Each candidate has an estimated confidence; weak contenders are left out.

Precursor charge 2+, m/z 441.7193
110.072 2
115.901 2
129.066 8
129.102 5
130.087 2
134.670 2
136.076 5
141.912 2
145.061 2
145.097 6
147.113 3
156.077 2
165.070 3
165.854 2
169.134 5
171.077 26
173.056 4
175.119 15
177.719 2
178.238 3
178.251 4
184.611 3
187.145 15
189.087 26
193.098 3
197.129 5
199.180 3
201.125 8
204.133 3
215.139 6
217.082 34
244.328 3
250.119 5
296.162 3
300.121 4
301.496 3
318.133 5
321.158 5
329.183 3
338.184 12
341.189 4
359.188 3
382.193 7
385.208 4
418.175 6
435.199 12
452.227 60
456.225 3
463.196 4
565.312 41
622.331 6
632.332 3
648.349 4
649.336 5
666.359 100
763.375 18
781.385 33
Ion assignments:
175.12 y1 +R
338.18 y2 +Y
452.23 y3 +N
565.31 y4 +I
666.36 y5 +T
781.39 y6 +D
217.08 b2 +TD
318.13 b3 +T
321.16 y2-NH3
435.20 y3-NH3
648.35 y5-H2O
649.34 y5-NH3
763.38 y6-H2O
382.19 y6-H2O 2+
300.12 b3-H2O
189.09 a2
187.15 int. TI-CO
197.13 int. TI-H2O
215.14 int. TI
329.18 int. TIN
136.08 imm Y
Best match: TDTINYR - 0.99
Molecular formula: C37H59N11O14
Calculated monoisotopic mass: 881.4243 Da
Intensity explained: 73%
Bonds covered: 6 of 6
Protein: 26S proteasome non-ATPase regulatory subunit 2 (rpn-1, Q9GZH5)
Position in protein: 125-131
Taxon: Caenorhabditis elegans
Measured neutral mass: 881.424 Da
Order taken from the database: none

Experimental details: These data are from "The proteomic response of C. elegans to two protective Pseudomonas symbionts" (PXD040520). The sample was obtained from Caenorhabditis elegans. The sample: material: whole body; genotype: wild type; treatment: Pseudomonas lurida MYb11; time: 12 h post L4 (young adult); medium: peptone-free medium plates. The digest was prepared with trypsin. How were the spectra acquired? On Orbitrap Fusion Lumos, using HCD.